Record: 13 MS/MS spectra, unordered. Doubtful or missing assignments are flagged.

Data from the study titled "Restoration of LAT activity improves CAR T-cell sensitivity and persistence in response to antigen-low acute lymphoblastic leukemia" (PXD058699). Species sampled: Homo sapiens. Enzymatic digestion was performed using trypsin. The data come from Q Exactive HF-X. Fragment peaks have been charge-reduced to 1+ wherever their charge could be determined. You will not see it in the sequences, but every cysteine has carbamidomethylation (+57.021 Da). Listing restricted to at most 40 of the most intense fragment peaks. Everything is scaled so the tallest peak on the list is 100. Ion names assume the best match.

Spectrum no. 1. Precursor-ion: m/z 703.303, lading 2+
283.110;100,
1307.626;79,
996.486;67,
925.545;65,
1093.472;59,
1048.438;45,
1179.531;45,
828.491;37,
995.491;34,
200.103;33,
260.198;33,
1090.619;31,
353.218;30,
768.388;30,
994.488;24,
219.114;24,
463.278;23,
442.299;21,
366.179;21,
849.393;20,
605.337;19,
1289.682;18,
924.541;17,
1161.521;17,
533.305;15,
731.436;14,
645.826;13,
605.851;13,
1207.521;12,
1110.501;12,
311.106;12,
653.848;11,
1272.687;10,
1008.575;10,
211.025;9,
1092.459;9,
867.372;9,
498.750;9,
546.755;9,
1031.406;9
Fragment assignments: 260.198 y2 +IK, 849.393 y8, 1110.501 y10 +NF, 1093.472 y10-NH3, 546.755 y10-H2O++, 1179.531 y11-H3PO4, 1048.438 b10-H3PO4, 1161.521 b11-H3PO4
ID: KS[Phospho]NFSNSADDIK
Certainty: probable
Theoretical neutral mass: 1404.5922 Da | Protein match: Chromobox protein homolog 5 (CBX5, P45973) | Precursor neutral mass: 1404.591 Da

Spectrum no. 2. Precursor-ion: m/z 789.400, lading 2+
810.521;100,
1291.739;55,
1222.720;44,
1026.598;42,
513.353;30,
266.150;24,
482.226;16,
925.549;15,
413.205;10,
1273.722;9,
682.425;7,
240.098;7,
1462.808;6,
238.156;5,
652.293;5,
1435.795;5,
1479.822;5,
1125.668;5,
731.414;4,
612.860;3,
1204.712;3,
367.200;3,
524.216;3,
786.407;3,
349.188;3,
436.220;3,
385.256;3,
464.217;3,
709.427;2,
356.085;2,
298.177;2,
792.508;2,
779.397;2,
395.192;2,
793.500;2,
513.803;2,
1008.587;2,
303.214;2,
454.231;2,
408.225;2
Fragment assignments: 303.214 y2 +RK, 513.353 y4 +PI, 810.521 y7 +PSI, 925.549 y8 +D, 1026.598 y9 +T, 513.803 y9++, 1125.668 y10 +V, 1222.720 y11 +P, 356.085 b3 +STS[Phospho], 792.508 y7-H2O, 793.500 y7-NH3, 1008.587 y9-H2O, 1204.712 y11-H2O, 1291.739 y12-H3PO4, 454.231 b5-H3PO4, 298.177 int(PVT), 413.205 int(PVTD)
ID: STS[Phospho]PVTDPSIPIRK
Certainty: favoured
Could also be: S[Phospho]TSPVTDPSIPIRK - outside chance; ST[Phospho]SPVTDPSIPIRK - outside chance
Positional isomers that this scan does not fully resolve.
Protein match: ETS-related transcription factor Elf-4 (ELF4, Q99607) | Precursor neutral mass: 1576.785 Da

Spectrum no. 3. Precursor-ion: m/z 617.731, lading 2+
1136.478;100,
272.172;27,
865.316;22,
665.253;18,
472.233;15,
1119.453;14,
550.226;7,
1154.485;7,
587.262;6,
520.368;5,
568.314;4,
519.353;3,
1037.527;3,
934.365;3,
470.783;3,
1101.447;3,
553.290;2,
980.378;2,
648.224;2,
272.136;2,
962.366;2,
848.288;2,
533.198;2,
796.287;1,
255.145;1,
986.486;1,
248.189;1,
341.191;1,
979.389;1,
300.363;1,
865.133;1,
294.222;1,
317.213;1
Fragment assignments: 272.172 y2 +PR, 272.136 b2 +RD, 550.226 b4 +YD, 665.253 b5 +D, 796.287 b6 +M, 255.145 y2-NH3, 341.191 y3-H3PO4, 472.233 y4-H3PO4, 587.262 y5-H3PO4, 980.378 y8-H3PO4, 533.198 b4-NH3, 648.224 b5-NH3, 865.316 b7-H3PO4, 962.366 b8-H3PO4
ID: RDYDDMS[Phospho]PR
Certainty: secure
Theoretical neutral mass: 1233.4486 Da | Protein match: Heterogeneous nuclear ribonucleoprotein K (HNRNPK, P61978) | Precursor neutral mass: 1233.447 Da

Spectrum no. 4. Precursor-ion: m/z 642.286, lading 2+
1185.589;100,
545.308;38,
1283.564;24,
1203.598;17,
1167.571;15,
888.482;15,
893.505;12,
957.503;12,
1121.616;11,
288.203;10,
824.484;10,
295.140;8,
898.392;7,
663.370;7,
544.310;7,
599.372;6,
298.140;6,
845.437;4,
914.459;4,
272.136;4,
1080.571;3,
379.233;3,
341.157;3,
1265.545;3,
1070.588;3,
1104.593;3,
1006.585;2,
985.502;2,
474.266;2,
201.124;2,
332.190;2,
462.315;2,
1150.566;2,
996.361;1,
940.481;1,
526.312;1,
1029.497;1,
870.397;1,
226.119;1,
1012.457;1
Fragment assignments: 288.203 y2 +LR, 474.266 y4 +GE, 845.437 y7 +LEE, 272.136 b2 +RD, 996.361 b8, 914.459 y8-H3PO4, 341.157 b3-H3PO4, 898.392 b8-H3PO4, 1283.564 precursor
ID: RDS[Phospho]LEEGELR
Certainty: probable
Theoretical neutral mass: 1282.5555 Da | Precursor neutral mass: 1282.557 Da

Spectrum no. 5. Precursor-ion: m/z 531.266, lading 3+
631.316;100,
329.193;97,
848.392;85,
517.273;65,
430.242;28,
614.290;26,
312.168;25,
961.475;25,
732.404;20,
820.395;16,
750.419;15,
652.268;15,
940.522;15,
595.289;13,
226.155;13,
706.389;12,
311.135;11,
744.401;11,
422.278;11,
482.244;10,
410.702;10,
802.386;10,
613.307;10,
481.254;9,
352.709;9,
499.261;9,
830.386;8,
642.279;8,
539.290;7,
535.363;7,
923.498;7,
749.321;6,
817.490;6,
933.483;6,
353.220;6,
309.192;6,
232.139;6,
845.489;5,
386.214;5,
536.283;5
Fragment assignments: 232.139 y2 +GR, 329.193 y3 +P, 430.242 y4 +T, 517.273 y5 +S, 631.316 y6 +N, 744.401 y7 +I, 940.522 y9 +PV, 652.268 b6, 749.321 b7 +P, 848.392 b8 +V, 961.475 b9 +I, 312.168 y3-NH3, 499.261 y5-H2O, 613.307 y6-H2O, 614.290 y6-NH3, 923.498 y9-NH3, 750.419 b8-H3PO4, 830.386 b8-H2O, 820.395 a8, 933.483 a9, 226.155 int(PK), 422.278 int(PKPV), 535.363 int(PKPVI)
ID: SGTT[Phospho]PKPVINSTPGR
Certainty: favoured
Could also be: SGT[Phospho]TPKPVINSTPGR - outside chance; S[Phospho]GTTPKPVINSTPGR - outside chance
Positional isomers that this scan does not fully resolve.
Protein match: Cell division cycle 5-like protein (CDC5L, Q99459) | Precursor neutral mass: 1590.776 Da

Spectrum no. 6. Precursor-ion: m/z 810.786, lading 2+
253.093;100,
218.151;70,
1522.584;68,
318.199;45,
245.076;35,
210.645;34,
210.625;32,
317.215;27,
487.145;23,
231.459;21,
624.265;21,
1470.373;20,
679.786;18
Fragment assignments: 218.151 y2 +AK, 317.215 y3 +V, 253.093 b2 +DH
ID: DHS[Phospho]DS[Phospho]DDQMLVAK
Certainty: probable
Theoretical neutral mass: 1619.5576 Da | Protein match: G patch domain-containing protein 2 (GPATCH2, Q9NW75) | Precursor neutral mass: 1619.557 Da

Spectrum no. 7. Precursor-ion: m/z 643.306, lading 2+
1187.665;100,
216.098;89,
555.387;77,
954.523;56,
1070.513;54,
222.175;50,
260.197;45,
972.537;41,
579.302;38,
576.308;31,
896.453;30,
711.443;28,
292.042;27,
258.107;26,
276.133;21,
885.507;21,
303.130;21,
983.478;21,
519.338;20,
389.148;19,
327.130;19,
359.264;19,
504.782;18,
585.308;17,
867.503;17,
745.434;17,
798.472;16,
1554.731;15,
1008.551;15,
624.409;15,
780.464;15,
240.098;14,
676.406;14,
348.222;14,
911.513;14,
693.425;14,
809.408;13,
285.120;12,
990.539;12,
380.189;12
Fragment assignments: 260.197 y2 +LK, 359.264 y3 +V, 555.387 y5 +PV, 896.453 y8 +SSS[Phospho], 983.478 y9 +S, 1070.513 y10 +S, 216.098 b2 +TN, 303.130 b3 +S, 624.409 y6-H3PO4, 711.443 y7-H3PO4, 798.472 y8-H3PO4, 885.507 y9-H3PO4, 972.537 y10-H3PO4, 285.120 b3-H2O
ID: TNSSSSS[Phospho]PVVLK
Certainty: probable
Theoretical neutral mass: 1284.5963 Da | Protein match: BRCA2-interacting transcriptional repressor EMSY (EMSY, Q7Z589) | Precursor neutral mass: 1284.597 Da

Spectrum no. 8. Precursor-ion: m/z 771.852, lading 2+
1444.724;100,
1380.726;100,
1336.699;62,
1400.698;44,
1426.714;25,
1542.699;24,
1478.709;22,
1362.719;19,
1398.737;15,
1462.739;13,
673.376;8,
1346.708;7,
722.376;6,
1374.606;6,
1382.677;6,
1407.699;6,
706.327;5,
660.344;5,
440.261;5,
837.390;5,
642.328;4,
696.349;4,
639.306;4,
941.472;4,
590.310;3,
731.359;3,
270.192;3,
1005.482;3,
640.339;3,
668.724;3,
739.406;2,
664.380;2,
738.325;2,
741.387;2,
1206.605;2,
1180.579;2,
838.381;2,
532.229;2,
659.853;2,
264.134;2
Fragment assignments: 706.327 y6, 1005.482 y9 +AEV, 270.192 b2 +RL, 738.325 b6, 837.390 b7 +V, 642.328 y6-CH4SO, 941.472 y9-CH4SO, 440.261 b4-H3PO4, 640.339 b6-H3PO4, 739.406 b7-H3PO4, 532.229 b9-H2O++
ID: RLTS[Phospho]AEVPM[Oxidation]ATDR
Certainty: favoured
Could also be: RLT[Phospho]SAEVPM[Oxidation]ATDR - outside chance
Positional isomers that this scan does not fully resolve.
Protein match: Rho family-interacting cell polarization regulator 2 (RIPOR2, Q9Y4F9) | Precursor neutral mass: 1541.689 Da

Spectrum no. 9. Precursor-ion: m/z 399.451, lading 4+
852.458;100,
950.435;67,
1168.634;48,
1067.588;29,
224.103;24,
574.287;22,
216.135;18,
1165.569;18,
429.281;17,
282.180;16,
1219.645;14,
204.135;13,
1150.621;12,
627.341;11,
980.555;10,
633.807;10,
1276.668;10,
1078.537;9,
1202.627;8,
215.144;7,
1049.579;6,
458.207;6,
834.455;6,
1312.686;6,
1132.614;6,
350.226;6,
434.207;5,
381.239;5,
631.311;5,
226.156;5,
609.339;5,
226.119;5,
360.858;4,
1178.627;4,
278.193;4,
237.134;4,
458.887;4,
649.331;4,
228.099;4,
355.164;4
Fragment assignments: 204.135 y2 +GK, 429.281 y4 +PK, 215.144 y4++, 950.435 y8, 1078.537 y9 +K, 1165.569 y10 +S, 633.807 y11++ +T, 980.555 y9-H3PO4, 1067.588 y10-H3PO4, 574.287 y10-H2O++, 1168.634 y11-H3PO4, 1312.686 y13-H3PO4, 627.341 b7-H2O, 852.458 b9-H2O, 216.135 int(SK), 226.119 int(PQ), 226.156 int(KP), 355.164 int(PQE)
ID: AIGSTSKPQES[Phospho]PKGK
Certainty: secure
Theoretical neutral mass: 1593.7764 Da | Protein match: DNA repair protein XRCC1 (XRCC1, P18887) | Precursor neutral mass: 1593.775 Da

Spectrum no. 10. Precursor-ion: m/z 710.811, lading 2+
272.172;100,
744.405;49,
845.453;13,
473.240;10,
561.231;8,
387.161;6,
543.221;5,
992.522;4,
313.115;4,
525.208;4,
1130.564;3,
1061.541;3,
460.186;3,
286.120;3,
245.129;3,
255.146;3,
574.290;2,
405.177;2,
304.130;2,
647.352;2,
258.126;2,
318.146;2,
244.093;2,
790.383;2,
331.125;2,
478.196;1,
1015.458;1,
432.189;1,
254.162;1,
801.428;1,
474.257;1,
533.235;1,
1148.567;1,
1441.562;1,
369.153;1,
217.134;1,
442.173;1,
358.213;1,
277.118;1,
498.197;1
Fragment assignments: 272.172 y2 +PR, 647.352 y5 +FID, 744.405 y6 +P, 845.453 y7 +T, 992.522 y8 +F, 254.162 y2-H2O, 255.146 y2-NH3, 1061.541 y9-H3PO4, 1148.567 y10-H3PO4, 244.093 b3-H2O, 331.125 b4-H3PO4, 478.196 b5-H3PO4, 217.134 int(PF-CO), 245.129 int(PF), 358.213 int(PFI), 473.240 int(PFID)
ID: SSSS[Phospho]FTPFIDPR
Certainty: uncertain
Could also be: SSS[Phospho]SFTPFIDPR - outside chance; S[Phospho]SSSFTPFIDPR - outside chance; SS[Phospho]SSFTPFIDPR - outside chance
Positional isomers that this scan does not fully resolve.
Protein match: Mitogen-activated protein kinase kinase kinase kinase 4 (MAP4K4, O95819) | Precursor neutral mass: 1419.607 Da

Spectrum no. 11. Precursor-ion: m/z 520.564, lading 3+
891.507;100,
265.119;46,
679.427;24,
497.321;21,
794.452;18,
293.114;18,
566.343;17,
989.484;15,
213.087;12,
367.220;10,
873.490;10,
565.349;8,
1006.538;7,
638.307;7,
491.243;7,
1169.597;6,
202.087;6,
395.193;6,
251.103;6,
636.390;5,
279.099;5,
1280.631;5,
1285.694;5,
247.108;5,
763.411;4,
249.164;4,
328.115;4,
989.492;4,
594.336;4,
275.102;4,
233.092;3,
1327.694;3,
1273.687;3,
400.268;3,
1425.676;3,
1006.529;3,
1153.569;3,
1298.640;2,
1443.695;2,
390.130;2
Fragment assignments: 400.268 y3 +PRK, 497.321 y4 +P, 249.164 y4++, 989.484 y8, 293.114 b2 +YE, 566.343 y5-H3PO4, 679.427 y6-H3PO4, 794.452 y7-H3PO4, 891.507 y8-H3PO4, 1006.529 y9-H3PO4, 1169.597 y10-H3PO4, 1298.640 y11-H3PO4, 275.102 b2-H2O, 265.119 a2, 213.087 int(DP), 251.103 int(YD-CO), 279.099 int(YD), 328.115 int(DPD)
ID: YEYDPDIS[Phospho]PPRK
Certainty: secure
Theoretical neutral mass: 1558.6705 Da | Protein match: BUD13 homolog (BUD13, Q9BRD0) | Precursor neutral mass: 1558.670 Da

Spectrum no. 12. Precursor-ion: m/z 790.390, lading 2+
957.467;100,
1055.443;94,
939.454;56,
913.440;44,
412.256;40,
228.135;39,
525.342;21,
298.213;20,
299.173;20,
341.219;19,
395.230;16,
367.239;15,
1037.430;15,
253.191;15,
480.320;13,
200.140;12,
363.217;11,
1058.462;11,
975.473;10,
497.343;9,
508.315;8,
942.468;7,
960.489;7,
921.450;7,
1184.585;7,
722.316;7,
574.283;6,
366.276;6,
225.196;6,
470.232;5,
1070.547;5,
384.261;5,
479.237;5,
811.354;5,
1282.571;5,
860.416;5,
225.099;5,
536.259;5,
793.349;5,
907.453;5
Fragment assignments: 1055.443 y10, 1282.571 y12 +NL, 298.213 b3 +ALL, 412.256 b4 +N, 525.342 b5 +L, 200.140 y2-H2O, 574.283 y6-H3PO4, 860.416 y9-H3PO4, 957.467 y10-H3PO4, 1037.430 y10-H2O, 479.237 y10-H3PO4++, 1070.547 y11-H3PO4, 1184.585 y12-H3PO4, 395.230 b4-NH3, 508.315 b5-NH3, 384.261 a4, 497.343 a5, 228.135 int(LN), 341.219 int(LLN)
ID: ALLNLPGTQTS[Phospho]GEAK
Certainty: uncertain
Could also be: ALLNLPGTQT[Phospho]SGEAK - outside chance
Positional isomers that this scan does not fully resolve.
Protein match: Target of EGR1 protein 1 (TOE1, Q96GM8) | Precursor neutral mass: 1578.765 Da

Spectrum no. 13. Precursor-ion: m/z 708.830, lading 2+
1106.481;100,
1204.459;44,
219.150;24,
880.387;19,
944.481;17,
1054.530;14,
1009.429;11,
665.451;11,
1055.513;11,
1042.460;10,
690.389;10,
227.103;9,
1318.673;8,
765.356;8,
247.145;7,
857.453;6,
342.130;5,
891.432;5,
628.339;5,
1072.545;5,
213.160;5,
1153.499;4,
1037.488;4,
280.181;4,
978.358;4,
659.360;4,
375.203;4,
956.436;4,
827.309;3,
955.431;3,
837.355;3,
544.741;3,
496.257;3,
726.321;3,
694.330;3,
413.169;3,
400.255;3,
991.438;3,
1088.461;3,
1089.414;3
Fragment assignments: 726.321 y6, 955.431 y8 +TQ, 1042.460 y9 +S, 247.145 b2 +FV, 375.203 b3 +Q, 400.255 y4-H3PO4, 628.339 y6-H3PO4, 837.355 y7-NH3, 857.453 y8-H3PO4, 944.481 y9-H3PO4, 1072.545 y10-H3PO4, 1153.499 y10-NH3, 219.150 a2, 956.436 y8 M+1
ID: FVQSTQNNGT[Phospho]LK
Certainty: probable
Theoretical neutral mass: 1415.6446 Da | Protein match: Dedicator of cytokinesis protein 10 (DOCK10, Q96BY6) | Precursor neutral mass: 1415.645 Da